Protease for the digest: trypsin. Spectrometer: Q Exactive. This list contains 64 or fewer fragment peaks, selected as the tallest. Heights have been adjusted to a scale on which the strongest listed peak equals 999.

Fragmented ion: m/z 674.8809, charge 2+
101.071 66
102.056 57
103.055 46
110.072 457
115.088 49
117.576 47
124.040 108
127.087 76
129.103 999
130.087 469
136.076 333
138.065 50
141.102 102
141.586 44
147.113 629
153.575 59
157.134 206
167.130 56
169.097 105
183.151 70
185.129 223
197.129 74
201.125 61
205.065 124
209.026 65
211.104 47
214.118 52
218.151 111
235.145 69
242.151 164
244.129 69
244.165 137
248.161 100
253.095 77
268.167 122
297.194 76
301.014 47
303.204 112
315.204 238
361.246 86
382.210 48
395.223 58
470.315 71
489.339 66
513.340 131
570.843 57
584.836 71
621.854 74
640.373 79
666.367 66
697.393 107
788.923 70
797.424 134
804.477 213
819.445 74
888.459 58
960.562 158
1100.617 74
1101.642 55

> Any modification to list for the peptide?
Yes, it has oxidation on M4.

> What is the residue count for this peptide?
Length: 13 residues.

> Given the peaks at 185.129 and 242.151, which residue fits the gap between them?
Gap of 57.022 observed, consistent with residue mass 57.021 for glycine (G).

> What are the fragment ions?
147.113 -> y1+, 248.161 -> y2+, 361.246 -> y3+, 489.339 -> y4+, 804.477 -> y7+, 185.129 -> b2+, 242.151 -> b3+, 129.103 -> y1-H2O+, 130.087 -> y1-NH3+, 382.210 -> b5-CH4SO+, 157.134 -> a2+, 666.367 -> precursor-NH3++, 244.129 -> int GVS

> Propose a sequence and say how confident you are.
{"LAGM[Oxidation]GVSIDKLTK": "very high, 99%"}

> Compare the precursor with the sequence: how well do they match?
The calculated m/z equals 674.8789; accordingly, the error equals +3.0 ppm.

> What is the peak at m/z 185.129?
The ion b2+ accounts for m/z 185.129: the first 2 residues (LA), charge 1+.

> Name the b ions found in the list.
b2 and b3.

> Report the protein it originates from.
Adenosylhomocysteinase (ahcY, A0A0K2G8F8), residues 393 to 405.